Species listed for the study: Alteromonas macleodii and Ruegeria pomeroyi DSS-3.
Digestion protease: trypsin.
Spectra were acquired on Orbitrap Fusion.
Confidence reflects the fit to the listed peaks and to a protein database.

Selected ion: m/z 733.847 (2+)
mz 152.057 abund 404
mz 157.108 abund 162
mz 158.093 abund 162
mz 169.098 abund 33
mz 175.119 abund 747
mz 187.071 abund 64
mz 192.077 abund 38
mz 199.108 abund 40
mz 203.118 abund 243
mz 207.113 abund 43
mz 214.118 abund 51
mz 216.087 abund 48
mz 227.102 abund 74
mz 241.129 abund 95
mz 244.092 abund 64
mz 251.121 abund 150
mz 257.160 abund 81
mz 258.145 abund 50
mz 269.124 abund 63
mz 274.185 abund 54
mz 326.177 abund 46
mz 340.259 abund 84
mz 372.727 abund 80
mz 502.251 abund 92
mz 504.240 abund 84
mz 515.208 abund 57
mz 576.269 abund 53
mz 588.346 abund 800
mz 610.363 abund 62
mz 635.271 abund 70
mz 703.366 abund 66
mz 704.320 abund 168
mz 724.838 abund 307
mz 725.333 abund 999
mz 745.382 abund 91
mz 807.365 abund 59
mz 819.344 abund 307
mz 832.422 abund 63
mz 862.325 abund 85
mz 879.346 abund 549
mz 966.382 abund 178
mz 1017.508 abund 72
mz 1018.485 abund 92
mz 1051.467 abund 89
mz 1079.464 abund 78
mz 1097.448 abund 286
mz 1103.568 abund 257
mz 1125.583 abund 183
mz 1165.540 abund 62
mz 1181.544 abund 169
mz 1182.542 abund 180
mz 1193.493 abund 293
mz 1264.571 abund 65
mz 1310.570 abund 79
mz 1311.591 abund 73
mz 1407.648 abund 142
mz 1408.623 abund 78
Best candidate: REYGEEDSLNVR
Est. probability: 0.99
Runners-up: nothing close
Modified residues: none
Molecular formula: C60H95N19O24
Intensity explained: 60%
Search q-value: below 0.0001
Protein: Biotin carboxyl carrier protein of acetyl-CoA carboxylase (accB, Q5LUP2)
Location: 32-43
Species: Ruegeria pomeroyi
Precursor neutral mass: 1465.679 Da
Stretches of unproven order: G4-E5
Peak assignments:
| m/z | ion |
|---|---|
| 175.119 | y1 |
| 274.185 | y2 |
| 588.346 | y5 |
| 703.366 | y6 |
| 832.422 | y7 |
| 1018.485 | y9 |
| 1181.544 | y10 |
| 1310.570 | y11 |
| 635.271 | b5 |
| 879.346 | b7 |
| 966.382 | b8 |
| 1079.464 | b9 |
| 1193.493 | b10 |
| 157.108 | y1-H2O |
| 158.093 | y1-NH3 |
| 257.160 | y2-NH3 |
| 269.124 | b2-NH3 |
| 862.325 | b7-NH3 |
| 1051.467 | a9 |
| 724.838 | prec-H2O^2+ |
| 725.333 | prec-NH3^2+ |
| 187.071 | internal-GE |
| 214.118 | internal-NV |
| 1182.542 | y10 M+1 |